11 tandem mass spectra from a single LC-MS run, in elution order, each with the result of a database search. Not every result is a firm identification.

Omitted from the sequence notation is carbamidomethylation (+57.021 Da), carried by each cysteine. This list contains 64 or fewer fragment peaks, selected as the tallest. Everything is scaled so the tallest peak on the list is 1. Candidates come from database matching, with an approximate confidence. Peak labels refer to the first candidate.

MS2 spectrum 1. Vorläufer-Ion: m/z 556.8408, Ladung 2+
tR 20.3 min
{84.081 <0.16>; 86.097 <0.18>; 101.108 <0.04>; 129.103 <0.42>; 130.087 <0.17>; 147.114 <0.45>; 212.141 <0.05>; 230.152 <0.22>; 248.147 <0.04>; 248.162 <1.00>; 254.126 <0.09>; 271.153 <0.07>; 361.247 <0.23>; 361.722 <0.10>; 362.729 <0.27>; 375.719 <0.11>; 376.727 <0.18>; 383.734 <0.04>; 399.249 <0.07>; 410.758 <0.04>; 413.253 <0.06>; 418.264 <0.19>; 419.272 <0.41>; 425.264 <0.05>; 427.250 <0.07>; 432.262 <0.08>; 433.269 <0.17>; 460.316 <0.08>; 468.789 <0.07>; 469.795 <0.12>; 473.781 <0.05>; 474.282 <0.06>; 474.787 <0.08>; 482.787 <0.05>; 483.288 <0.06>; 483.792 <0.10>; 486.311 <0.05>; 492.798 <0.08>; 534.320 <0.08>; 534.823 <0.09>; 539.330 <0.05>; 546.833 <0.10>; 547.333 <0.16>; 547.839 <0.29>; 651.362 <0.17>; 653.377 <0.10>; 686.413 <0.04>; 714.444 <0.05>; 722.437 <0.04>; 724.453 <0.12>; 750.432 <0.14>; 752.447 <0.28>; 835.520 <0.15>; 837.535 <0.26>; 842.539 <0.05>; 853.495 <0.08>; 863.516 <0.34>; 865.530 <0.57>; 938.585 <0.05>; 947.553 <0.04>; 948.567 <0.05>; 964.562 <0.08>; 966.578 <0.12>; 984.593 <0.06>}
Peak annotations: no assignments
Candidate peptides: not identified

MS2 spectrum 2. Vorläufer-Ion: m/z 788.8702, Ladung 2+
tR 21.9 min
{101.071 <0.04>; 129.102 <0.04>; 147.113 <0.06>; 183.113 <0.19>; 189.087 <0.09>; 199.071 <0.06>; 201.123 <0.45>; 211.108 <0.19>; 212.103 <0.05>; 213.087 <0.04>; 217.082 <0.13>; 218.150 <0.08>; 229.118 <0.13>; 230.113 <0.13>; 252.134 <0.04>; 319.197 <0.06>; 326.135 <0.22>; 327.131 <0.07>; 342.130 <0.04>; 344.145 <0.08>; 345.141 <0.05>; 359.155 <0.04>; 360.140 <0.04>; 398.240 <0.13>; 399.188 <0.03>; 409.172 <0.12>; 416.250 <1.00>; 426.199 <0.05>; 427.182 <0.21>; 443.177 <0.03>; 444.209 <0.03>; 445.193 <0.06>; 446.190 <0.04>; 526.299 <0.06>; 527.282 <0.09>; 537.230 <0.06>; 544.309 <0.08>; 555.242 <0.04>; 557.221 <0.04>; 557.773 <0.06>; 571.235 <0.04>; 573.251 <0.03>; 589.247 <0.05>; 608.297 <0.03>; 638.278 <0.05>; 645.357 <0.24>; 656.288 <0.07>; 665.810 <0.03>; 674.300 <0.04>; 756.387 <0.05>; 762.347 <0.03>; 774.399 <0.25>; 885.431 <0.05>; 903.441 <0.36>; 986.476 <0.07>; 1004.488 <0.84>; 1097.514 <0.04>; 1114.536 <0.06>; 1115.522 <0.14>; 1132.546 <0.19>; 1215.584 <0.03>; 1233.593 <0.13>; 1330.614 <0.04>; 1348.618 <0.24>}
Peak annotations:
ion	m/z
y1	147.113
y2	218.150
y3	319.197
y4	416.250
y5	544.309
y6	645.357
y7	774.399
y8	903.441
y9	1004.488
y10	1132.546
y11	1233.593
y12	1348.618
b2	229.118
b3	344.145
b4	445.193
b5	573.251
b6	674.300
y1-H2O	129.102
y4-H2O	398.240
y5-H2O	526.299
y5-NH3	527.282
y7-H2O	756.387
y8-H2O	885.431
y9-H2O	986.476
y10-H2O	1114.536
y10-NH3	1115.522
y10-H2O++	557.773
y11-H2O	1215.584
y11-H2O++	608.297
y12-H2O	1330.614
y12-H2O++	665.810
b2-H2O	211.108
b3-H2O	326.135
b4-H2O	427.182
b5-H2O	555.242
b6-H2O	656.288
a2	201.123
internal DT-CO	189.087
internal DT-H2O	199.071
internal TQ-H2O	212.103
internal DT	217.082
internal TQ	230.113
internal DTQ-H2O	327.131
internal TEE-H2O	342.130
internal DTQ	345.141
internal QTE	359.155
internal TEE	360.140
internal VDTQ	444.209
internal DTQT	446.190
Imm-Q	101.071
Candidate peptides:
* EVDTQTEETQPTAK (prob. 99%)

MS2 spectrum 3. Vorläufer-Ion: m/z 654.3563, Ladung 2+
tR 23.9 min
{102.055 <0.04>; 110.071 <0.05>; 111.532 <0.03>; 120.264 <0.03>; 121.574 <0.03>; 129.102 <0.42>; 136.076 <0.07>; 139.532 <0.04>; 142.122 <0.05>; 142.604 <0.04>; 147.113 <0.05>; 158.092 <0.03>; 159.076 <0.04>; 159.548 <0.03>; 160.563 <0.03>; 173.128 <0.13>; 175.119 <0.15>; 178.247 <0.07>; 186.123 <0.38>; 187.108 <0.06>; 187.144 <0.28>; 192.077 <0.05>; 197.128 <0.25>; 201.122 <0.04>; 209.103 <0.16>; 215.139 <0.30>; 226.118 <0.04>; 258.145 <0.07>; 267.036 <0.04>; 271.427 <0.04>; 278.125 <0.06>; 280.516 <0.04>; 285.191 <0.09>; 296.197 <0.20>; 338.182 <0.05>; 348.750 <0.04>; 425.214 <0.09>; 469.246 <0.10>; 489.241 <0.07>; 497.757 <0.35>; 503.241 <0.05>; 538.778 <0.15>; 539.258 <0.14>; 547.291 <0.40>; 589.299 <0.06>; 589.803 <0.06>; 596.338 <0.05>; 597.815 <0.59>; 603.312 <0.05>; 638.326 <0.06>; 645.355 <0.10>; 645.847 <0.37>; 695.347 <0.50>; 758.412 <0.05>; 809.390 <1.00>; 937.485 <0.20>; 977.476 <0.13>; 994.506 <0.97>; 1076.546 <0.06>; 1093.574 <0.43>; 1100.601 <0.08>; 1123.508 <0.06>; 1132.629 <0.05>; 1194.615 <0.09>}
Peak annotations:
ion	m/z
y1	175.119
y2	338.182
y3	425.214
y4	539.258
y5	638.326
y6	695.347
y7	809.390
y8	937.485
y8++	469.246
y9	994.506
y9++	497.757
y10	1093.574
y10++	547.291
y11	1194.615
y11++	597.815
b2	215.139
y1-NH3	158.092
y9-NH3	977.476
y9-NH3++	489.241
y10-NH3	1076.546
y10-NH3++	538.778
y11-NH3++	589.299
b2-H2O	197.128
b3-H2O	296.197
b6-NH3	596.338
a2	187.144
precursor-H2O++	645.355
precursor-NH3++	645.847
internal TV-CO	173.128
internal GK	186.123
internal TV	201.122
internal TVG	258.145
internal VGK	285.191
Imm-Y	136.076
y11-NH3++ isotope	589.803
Candidate peptides:
* ITVGKNGVNSYR (prob. 99%)

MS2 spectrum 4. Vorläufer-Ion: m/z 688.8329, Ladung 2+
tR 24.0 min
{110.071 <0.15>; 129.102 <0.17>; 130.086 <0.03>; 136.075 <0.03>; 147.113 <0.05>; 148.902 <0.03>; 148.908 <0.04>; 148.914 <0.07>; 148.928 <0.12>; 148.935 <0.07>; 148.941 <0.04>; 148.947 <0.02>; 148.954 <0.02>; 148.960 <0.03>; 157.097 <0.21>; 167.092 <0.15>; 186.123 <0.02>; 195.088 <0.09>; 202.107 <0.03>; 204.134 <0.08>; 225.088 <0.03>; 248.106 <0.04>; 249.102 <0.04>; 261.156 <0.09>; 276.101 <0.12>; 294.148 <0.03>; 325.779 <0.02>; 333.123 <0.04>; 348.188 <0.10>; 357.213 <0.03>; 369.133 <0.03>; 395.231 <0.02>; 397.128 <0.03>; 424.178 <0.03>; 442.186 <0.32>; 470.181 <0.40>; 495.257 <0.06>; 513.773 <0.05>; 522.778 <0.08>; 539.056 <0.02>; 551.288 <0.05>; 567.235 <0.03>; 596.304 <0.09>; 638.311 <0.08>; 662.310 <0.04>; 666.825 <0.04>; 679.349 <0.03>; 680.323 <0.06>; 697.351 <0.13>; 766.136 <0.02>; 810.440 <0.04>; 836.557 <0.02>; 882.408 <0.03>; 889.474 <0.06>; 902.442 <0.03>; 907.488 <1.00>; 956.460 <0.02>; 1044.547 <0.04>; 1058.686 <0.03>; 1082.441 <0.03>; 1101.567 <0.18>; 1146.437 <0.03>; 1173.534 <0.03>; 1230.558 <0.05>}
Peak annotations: no assignments
Candidate peptides: no reliable match

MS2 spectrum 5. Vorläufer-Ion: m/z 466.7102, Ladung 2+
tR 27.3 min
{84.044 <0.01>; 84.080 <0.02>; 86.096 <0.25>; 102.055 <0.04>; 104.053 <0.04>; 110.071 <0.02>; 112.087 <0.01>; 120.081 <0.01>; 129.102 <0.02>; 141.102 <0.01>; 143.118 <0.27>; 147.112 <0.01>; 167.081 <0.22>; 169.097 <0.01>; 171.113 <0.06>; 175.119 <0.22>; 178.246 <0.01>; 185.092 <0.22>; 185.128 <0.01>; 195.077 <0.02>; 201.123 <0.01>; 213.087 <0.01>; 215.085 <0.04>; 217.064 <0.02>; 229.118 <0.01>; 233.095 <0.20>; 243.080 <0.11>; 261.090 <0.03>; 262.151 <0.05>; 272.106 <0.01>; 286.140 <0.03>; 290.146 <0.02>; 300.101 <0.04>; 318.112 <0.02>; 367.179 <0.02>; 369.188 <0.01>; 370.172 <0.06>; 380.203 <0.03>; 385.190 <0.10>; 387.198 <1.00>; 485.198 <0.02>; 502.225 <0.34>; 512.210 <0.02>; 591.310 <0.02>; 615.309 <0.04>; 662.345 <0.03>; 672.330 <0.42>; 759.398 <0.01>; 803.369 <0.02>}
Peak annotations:
ion	m/z
y1	175.119
y2	290.146
y3	387.198
y4	502.225
y5	615.309
y6	672.330
y7	803.369
b2	261.090
b3	318.112
y3-H2O	369.188
y3-NH3	370.172
y4-NH3	485.198
b2-H2O	243.080
b3-H2O	300.101
a1	102.055
a2	233.095
internal GI-CO	143.118
internal GI	171.113
internal DP-CO	185.092
internal ID-CO	201.123
internal DP	213.087
internal ID	229.118
internal GID	286.140
Imm-E-H2O	84.044
Imm-L/I	86.096
Imm-M	104.053
Imm-R-NH3	112.087
Candidate peptides:
* EMGIDPDR (prob. 99%)

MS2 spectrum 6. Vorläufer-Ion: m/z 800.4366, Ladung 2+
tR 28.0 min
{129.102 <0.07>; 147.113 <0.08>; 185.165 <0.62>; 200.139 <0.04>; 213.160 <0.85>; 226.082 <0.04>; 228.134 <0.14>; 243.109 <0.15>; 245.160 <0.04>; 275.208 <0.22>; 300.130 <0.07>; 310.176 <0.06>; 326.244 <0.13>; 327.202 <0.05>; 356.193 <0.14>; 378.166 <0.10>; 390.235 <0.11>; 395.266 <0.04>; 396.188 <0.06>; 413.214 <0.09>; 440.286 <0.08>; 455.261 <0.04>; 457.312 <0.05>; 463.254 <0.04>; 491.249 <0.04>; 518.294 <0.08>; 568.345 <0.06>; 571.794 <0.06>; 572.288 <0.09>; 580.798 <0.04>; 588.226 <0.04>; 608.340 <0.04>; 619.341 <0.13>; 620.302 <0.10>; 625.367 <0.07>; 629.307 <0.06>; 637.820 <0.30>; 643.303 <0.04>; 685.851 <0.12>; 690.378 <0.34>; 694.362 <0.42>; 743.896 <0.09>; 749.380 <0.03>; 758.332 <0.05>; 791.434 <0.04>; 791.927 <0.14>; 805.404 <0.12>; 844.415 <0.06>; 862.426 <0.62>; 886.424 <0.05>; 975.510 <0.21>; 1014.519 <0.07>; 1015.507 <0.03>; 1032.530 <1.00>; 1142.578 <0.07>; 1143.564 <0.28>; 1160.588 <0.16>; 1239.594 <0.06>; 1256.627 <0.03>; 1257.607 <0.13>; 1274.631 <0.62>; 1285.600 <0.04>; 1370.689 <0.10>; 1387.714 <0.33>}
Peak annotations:
ion	m/z
y1	147.113
y2	275.208
y3	390.235
y4	518.294
y5	619.341
y6	690.378
y7	805.404
y8	862.426
y9	975.510
y10	1032.530
y11	1160.588
y11++	580.798
y12	1274.631
y12++	637.820
y13	1387.714
y13++	694.362
y14++	743.896
b2	213.160
b3	326.244
b4	440.286
b5	568.345
b6	625.367
y1-H2O	129.102
y8-H2O	844.415
y10-H2O	1014.519
y10-NH3	1015.507
y11-H2O	1142.578
y11-NH3	1143.564
y11-H2O++	571.794
y11-NH3++	572.288
y12-H2O	1256.627
y12-NH3	1257.607
y12-NH3++	629.307
y13-NH3	1370.689
y13-NH3++	685.851
b6-NH3	608.340
a2	185.165
precursor-H2O++	791.434
precursor-NH3++	791.927
internal IN-CO	200.139
internal IN	228.134
internal NQ	243.109
internal NQG	300.130
internal VIN	327.202
internal INQ	356.193
internal INQG	413.214
internal VINQ	455.261
Candidate peptides:
* IVINQGLGDATQDKK (prob. 99%)
Source protein: Large ribosomal subunit protein uL5 (rplE, A0A0H5B2S4); Species: Prevotella intermedia

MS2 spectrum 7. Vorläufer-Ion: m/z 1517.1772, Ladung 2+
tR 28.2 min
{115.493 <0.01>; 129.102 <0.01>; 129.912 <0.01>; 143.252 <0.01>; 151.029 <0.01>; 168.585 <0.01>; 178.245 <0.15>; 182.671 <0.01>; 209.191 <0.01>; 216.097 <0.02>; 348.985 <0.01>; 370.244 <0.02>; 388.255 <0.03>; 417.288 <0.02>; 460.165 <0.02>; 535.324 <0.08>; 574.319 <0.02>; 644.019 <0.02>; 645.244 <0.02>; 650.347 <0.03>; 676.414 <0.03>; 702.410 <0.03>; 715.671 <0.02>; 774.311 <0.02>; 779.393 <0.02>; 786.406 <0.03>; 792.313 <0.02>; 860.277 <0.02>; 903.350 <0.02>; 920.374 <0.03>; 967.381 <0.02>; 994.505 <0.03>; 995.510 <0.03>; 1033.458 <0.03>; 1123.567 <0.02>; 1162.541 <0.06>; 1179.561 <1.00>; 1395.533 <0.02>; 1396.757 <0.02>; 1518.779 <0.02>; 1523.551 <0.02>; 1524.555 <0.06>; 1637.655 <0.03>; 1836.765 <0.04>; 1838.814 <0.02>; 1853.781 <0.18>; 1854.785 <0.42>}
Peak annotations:
ion	m/z
y3-NH3	370.244
y16-NH3++	1033.458
b15-NH3	1853.781
Candidate peptides:
* QRTM[Oxidation]TSTENHRSYFDWGCNMQVIR (prob. 55%)
* QRTMTSTENHRSYFDWGCNM[Oxidation]QVIR (prob. 5%)
The peaks do not settle the modification site.

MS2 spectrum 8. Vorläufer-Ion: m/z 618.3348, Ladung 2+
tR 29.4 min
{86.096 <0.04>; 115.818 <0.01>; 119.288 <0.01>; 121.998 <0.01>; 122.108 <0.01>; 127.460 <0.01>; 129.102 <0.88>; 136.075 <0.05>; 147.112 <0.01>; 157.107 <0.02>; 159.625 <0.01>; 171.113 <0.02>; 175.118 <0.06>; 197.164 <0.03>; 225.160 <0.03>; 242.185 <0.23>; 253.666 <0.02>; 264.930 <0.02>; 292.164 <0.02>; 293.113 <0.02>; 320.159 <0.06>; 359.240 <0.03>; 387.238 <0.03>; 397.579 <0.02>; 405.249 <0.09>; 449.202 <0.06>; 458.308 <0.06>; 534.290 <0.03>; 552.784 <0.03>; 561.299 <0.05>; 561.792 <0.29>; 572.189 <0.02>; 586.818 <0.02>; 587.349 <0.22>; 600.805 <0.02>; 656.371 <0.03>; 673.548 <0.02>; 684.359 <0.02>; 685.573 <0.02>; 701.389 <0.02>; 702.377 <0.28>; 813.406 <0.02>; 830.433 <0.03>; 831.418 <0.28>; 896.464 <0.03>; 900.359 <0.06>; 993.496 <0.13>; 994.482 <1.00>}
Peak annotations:
ion	m/z
y1	175.118
y3	359.240
y5	587.349
b2	292.164
y1-H2O	157.107
Imm-L/I	86.096
Imm-Y	136.075
Candidate peptides:
* KYEVEDILAR (prob. 70%)

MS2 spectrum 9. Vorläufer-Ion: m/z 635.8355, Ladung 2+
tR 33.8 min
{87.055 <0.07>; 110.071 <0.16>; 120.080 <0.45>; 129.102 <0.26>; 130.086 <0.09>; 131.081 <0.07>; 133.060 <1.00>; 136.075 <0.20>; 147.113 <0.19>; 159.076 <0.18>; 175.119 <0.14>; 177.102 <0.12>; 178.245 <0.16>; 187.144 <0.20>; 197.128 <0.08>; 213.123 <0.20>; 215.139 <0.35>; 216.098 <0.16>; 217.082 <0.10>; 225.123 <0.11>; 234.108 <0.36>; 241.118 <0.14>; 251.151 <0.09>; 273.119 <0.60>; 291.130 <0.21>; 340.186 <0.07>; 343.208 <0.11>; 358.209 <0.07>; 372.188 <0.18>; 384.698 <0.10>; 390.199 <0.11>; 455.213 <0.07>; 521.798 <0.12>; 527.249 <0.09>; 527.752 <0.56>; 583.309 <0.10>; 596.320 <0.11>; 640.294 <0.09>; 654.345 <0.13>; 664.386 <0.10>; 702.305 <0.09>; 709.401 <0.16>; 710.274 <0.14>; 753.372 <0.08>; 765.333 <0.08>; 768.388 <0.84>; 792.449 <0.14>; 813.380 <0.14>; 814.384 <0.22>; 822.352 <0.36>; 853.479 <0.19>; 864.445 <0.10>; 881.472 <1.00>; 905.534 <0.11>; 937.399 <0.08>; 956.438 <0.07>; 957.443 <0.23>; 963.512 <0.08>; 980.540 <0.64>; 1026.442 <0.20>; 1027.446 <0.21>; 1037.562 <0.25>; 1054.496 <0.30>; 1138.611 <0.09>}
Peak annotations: no assignments
Candidate peptides: unknown

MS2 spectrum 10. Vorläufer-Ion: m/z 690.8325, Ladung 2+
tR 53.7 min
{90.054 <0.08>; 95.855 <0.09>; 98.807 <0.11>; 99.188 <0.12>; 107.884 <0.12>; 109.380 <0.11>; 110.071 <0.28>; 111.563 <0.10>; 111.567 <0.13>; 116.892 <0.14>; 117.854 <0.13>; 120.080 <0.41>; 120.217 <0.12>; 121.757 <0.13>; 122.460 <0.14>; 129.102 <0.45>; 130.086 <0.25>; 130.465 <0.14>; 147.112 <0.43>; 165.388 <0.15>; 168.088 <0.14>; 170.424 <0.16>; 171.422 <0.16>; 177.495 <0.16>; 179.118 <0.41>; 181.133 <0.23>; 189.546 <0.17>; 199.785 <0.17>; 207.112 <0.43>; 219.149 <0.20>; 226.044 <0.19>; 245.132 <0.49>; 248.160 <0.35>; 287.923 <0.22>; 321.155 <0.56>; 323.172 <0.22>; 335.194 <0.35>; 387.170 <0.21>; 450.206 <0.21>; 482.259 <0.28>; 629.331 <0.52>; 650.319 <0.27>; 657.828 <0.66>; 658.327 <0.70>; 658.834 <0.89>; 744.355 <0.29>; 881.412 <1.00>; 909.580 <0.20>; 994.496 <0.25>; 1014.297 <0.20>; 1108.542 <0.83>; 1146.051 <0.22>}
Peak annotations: no assignments
Candidate peptides: unidentified

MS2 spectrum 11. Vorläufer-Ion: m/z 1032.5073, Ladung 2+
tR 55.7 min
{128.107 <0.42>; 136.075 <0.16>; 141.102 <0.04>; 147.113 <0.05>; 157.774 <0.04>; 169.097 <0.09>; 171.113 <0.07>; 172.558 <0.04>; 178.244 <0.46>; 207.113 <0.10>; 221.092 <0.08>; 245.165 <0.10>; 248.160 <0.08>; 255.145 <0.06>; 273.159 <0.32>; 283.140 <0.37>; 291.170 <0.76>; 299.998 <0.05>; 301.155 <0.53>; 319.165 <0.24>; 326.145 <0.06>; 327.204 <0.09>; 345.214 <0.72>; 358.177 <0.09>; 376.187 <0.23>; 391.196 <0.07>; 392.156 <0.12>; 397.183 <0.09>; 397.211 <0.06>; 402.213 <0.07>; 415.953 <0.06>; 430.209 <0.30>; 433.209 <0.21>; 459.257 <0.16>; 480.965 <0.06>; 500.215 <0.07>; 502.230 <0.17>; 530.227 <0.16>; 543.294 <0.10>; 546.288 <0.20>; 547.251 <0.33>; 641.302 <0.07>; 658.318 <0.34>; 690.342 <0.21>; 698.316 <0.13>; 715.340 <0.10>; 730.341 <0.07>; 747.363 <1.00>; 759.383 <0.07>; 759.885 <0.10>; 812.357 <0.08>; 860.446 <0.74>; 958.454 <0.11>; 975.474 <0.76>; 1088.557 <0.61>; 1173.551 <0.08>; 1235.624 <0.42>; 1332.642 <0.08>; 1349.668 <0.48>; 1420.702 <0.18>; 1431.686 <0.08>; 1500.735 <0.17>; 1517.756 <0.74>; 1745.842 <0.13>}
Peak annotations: no assignments
Candidate peptides: unassigned

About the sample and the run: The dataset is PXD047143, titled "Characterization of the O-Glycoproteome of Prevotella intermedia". Derived from Prevotella intermedia ATCC 25611 = DSM 20706. Proteolysis was carried out with trypsin. The mass spectrometer used for acquisition was Orbitrap Fusion Lumos.